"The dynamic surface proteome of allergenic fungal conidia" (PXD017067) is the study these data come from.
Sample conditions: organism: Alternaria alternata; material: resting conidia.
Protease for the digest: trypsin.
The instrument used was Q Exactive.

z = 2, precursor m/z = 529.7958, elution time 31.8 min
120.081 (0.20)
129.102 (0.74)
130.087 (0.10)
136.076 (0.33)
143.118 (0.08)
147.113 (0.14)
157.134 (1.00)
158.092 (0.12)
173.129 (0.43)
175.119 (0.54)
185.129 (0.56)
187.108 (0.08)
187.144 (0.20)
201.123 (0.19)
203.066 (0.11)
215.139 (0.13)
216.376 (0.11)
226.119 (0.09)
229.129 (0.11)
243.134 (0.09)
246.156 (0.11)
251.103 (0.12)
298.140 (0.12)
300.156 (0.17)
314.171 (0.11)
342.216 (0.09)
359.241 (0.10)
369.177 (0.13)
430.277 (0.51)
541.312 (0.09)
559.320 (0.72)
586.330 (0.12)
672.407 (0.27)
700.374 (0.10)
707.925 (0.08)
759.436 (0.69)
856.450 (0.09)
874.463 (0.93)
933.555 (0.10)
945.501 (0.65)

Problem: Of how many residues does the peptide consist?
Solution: Peptide length = 10 residues.

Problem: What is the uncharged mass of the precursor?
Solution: Taking the proton mass 1.00728 off the m/z and then multiplying by 2 gives 1057.577 Da.

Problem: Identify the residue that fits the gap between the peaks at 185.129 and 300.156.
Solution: Peak-to-peak difference 115.027; matches aspartate (D), residue mass 115.027.

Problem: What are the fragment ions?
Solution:
y(1)+ 175.119
y(2)+ 246.156
y(3)+ 359.241
y(4)+ 430.277
y(5)+ 559.320
y(6)+ 672.407
y(7)+ 759.436
y(8)+ 874.463
y(9)+ 945.501
b(2)+ 185.129
b(3)+ 300.156
y(1)-NH3+ 158.092
y(2)-NH3+ 229.129
y(3)-NH3+ 342.216
y(5)-H2O+ 541.312
y(8)-H2O+ 856.450
b(4)-H2O+ 369.177
a(2)+ 157.134
int. SI-CO 173.129
int. SI 201.123
int. DS 203.066
int. IE-CO 215.139
int. IE 243.134
int. IEA 314.171

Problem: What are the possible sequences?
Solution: IADSIEALAR
Match probability: 99%

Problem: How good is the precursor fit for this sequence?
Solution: m/z calculated: 529.7957. Resulting error: +0.3 ppm.

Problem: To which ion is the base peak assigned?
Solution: The signal at m/z 157.134 is annotated a(2)+: the first 2 residues (IA), charge 1+, minus CO.

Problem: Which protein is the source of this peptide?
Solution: Uncharacterized protein (AA0117_g10235, A0A4Q4N4X6, Alternaria alternata), residues 126 to 135 (other genes whose proteins hold it: 1).

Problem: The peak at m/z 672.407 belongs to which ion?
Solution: What appears at m/z 672.407 is y(6)+, namely the last 6 residues (IEALAR), charge 1+.